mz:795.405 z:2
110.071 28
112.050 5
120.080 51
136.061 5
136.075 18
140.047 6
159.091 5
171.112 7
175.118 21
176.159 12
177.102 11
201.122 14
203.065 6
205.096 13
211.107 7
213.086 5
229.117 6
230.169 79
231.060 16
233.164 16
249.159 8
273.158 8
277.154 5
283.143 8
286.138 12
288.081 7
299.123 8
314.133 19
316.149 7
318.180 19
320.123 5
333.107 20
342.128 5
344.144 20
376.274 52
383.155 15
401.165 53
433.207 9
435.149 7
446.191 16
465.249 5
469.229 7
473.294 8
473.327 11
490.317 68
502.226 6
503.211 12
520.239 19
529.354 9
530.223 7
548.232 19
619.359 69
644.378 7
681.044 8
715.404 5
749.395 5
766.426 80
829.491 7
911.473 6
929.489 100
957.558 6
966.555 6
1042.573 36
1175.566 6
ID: DDLGFIYFENK(tmt), probability 0.99
PTMs: a TMT 6/10/11-plex tag on K11
Calculated monoisotopic mass: 1588.7976 Da
Explained intensity: 74%
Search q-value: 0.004
Source protein: EF-hand domain-containing protein (NEMVEDRAFT_v1g160849, A7RN85)
Taxon: Nematostella vectensis
Observed mass: 1588.795 Da
Order not fixed by the main ion series: none
Fragment assignments:
mz,ion
120.080,Imm-F
136.075,Imm-Y
171.112,LG internal
177.102,GF-28 internal
201.122,DL-28 internal
203.065,a2
205.096,GF internal
229.117,DL internal
230.169,whole tag
231.060,b2
249.159,IY-28 internal
277.154,IY internal
286.138,DLG internal
316.149,a3
318.180,LGF internal
344.144,b3
376.274,y1
383.155,b4-18
401.165,b4
433.207,DLGF internal
465.249,y5(2+)
473.294,y2-17
490.317,y2
520.239,a5
530.223,b5-18
548.232,b5
619.359,y3
749.395,y4-17
766.426,y4
911.473,y5-18
929.489,y5
1042.573,y6

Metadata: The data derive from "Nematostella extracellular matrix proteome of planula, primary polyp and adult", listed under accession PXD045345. In terms of species, the sample is from Nematostella vectensis. Digestion: trypsin. Instrument used: Q Exactive.